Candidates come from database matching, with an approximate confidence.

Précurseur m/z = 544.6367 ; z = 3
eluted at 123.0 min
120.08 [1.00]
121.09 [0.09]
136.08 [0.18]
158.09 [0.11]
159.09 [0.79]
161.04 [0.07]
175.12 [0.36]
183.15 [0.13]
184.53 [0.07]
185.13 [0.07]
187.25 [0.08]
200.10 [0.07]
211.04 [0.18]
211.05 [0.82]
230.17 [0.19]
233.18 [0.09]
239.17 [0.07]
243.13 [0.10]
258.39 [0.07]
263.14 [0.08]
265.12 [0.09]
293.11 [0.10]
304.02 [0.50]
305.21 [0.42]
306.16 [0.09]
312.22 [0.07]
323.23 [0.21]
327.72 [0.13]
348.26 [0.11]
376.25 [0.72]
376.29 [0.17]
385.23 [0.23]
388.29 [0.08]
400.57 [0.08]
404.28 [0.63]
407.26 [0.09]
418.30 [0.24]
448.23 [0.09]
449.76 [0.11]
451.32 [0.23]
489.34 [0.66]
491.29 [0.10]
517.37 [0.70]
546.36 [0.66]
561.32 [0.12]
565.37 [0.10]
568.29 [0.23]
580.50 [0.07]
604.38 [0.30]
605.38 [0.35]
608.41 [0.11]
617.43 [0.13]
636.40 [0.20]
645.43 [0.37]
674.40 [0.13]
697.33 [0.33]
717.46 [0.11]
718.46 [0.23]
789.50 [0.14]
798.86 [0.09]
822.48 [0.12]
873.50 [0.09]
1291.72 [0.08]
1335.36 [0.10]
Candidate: [TMTpro]-AIFWIEYVMR
Posterior probability: 0.99
Intensity explained: 37%
From protein: UDP-glucuronosyltransferase 2B37 (Ugt2b37, P19488)
Residues: 461-470
Protein's organism: Rattus norvegicus
Stretches of unproven order: Y7-V8
Peaks accounted for:
175.12: y1
306.16: y2
568.29: y4
697.33: y5
376.25: b1
489.34: b2
636.40: b3
822.48: b4
158.09: y1-17
348.26: a1
608.41: a3
120.08: F immonium
136.08: Y immonium
159.09: W immonium
305.21: intact tag

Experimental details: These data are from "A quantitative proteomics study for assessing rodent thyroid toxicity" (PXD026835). Origin (species): Rattus norvegicus. Recorded for this sample: strain: Wistar (RjHan:WI), male; material: liver; fraction: 1. Protease for the digest: trypsin. How were the spectra acquired? On Q Exactive HF, using HCD.